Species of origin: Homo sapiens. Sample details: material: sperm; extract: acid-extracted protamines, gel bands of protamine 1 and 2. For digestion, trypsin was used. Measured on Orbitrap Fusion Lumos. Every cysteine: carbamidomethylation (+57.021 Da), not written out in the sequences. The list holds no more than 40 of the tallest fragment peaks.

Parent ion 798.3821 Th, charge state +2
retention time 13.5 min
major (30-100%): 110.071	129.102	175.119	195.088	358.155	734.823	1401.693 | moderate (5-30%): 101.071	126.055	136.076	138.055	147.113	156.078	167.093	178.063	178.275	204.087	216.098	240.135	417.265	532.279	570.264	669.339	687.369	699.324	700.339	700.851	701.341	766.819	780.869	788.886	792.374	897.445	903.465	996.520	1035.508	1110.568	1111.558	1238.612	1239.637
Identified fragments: 195.09: b2; 110.07: Imm-H; 358.16: b3; 1401.69: y11; 1110.57: y9; 1238.61: y10; 136.08: Imm-Y; 167.09: a2; 156.08: y1; 897.45: y7; 570.26: y4; 996.52: y8; 699.32: b6; 101.07: Imm-Q; 701.34: y11++; 669.34: y5
Top candidate: GHYQNVVEVREEH
Estimated probability: 99%
Modifications: none
Calculated mass: 1594.7488 Da
Precursor error: +0.5 ppm
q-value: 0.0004
Source protein: Semenogelin-1 (SEMG1, P04279)
Taxon: Homo sapiens
Neutral mass: 1594.750 Da